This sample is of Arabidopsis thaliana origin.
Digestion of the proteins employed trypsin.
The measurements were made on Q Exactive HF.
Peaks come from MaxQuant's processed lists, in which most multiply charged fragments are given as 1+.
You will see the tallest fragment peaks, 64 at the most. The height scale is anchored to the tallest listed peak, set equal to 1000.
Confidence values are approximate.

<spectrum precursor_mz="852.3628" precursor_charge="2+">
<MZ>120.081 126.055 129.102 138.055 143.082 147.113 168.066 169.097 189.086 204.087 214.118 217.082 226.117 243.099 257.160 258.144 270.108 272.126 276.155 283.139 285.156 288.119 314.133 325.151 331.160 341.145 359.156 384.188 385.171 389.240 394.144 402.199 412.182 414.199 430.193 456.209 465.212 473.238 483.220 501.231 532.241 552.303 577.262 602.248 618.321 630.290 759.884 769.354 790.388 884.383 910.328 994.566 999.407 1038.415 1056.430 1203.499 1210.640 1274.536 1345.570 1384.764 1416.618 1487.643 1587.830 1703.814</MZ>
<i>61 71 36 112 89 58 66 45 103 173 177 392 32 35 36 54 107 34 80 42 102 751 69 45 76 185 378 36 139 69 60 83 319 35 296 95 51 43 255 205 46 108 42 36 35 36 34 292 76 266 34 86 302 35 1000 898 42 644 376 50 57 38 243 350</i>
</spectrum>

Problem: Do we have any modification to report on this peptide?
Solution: The answer is yes: deamidation on N9 and carbamidomethylation on C12.

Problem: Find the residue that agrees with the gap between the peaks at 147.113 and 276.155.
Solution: Observed 129.042, residue mass 129.043, matched to glutamate (E).

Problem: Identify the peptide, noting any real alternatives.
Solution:
1. SEAAAAFGN(deam)DGC(cam)YLEK [confident]

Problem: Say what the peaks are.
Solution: F immonium (120.081); y1-H2O (129.102); int(AA) (143.082); y1 (147.113); a2 (189.086); int(AAA) (214.118); b2 (217.082); y2-H2O (258.144); b3-H2O (270.108); int(EAA) (272.126); y2 (276.155); int(AAAA) (285.156); b3 (288.119); a4 (331.160); b4-H2O (341.145); b4 (359.156); y3 (389.240); a5 (402.199); b5-H2O (412.182); b5 (430.193); a6 (473.238); b6-H2O (483.220); b6 (501.231); y4 (552.303); y10²⁺ (602.248); b7-H2O (630.290); y6 (769.354); y7 (884.383); y8 (999.407); y9-H2O (1038.415); y9 (1056.430); y10 (1203.499); y11 (1274.536); y12 (1345.570); y13 (1416.618); y14 (1487.643)

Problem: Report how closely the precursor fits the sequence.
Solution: Calc. m/z 852.3645, error -2.0 ppm.

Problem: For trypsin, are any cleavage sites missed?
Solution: No missed cleavages.

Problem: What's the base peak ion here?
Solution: That peak, m/z 1056.430, is y9: the last 9 residues (GNDGCYLEK), charge 1+.